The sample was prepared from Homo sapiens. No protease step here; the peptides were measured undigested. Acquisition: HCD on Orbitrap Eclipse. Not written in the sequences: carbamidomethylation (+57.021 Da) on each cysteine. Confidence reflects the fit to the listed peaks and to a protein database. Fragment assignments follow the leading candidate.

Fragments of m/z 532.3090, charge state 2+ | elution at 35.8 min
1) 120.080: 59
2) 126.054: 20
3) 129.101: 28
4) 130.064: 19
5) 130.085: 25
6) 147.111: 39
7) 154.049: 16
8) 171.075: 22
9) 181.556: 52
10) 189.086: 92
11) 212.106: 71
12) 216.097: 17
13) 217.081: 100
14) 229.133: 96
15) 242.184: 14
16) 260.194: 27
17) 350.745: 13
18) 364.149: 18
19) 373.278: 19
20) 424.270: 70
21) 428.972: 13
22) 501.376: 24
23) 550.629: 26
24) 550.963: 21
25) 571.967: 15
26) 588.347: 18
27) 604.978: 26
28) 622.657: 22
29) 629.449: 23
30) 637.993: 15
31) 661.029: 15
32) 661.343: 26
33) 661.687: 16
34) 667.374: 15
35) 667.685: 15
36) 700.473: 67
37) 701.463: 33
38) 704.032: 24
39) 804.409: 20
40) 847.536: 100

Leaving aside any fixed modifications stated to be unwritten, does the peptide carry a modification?
No modifications to list.

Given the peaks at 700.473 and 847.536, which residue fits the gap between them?
Taking the difference yields 147.063, in agreement with phenylalanine (F), residue mass 147.068.

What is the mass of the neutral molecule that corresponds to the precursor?
Mass (neutral) 1062.603 Da, computed as (m/z − 1.00728) × 2.

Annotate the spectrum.
847.536 = y_7; 217.081 = b_2; 189.086 = a_2; 424.270 = y_7++; 700.473 = y_6; 120.080 = F immonium; 147.111 = y_1; 129.101 = y_1-H2O; 260.194 = y_2; 130.085 = y_1-NH3; 501.376 = y_4; 373.278 = y_3; 364.149 = b_3; 242.184 = y_2-H2O; 350.745 = y_6++

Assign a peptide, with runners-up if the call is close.
#1 SEFAQKLLK | 99%

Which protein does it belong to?
Extracellular glycoprotein lacritin (LACRT, Q9GZZ8), residues 121 to 129.

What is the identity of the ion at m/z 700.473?
That's y_6 at m/z 700.473, in other words the last 6 residues (AQKLLK), charge 1+.